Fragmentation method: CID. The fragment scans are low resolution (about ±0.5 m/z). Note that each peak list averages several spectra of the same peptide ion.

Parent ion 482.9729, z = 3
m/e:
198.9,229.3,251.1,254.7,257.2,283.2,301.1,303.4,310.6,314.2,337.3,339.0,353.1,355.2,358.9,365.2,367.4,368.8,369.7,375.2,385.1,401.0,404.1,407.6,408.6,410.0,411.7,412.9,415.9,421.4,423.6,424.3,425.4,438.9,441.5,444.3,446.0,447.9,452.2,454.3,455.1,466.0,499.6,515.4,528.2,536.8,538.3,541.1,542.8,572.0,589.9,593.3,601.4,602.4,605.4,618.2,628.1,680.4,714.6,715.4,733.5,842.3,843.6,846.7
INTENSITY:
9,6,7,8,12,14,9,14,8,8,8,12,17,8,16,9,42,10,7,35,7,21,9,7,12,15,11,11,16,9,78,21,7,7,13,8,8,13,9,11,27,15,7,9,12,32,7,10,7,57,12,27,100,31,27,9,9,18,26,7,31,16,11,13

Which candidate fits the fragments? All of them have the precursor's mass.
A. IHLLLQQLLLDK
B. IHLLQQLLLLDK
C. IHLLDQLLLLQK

IHLLQQLLLLDK, choice B. Matched b and y ions: 10 for A, 16 for B and 2 for C.

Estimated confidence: high
Annotated peaks:
601.4 → y5
423.6 → b7++
367.4 → b6++
375.2 → y3
536.8 → b9++
733.5 → b6
602.4 → y5 isotope
605.4 → b5
714.6 → y6
303.4 → b5++
251.1 → b2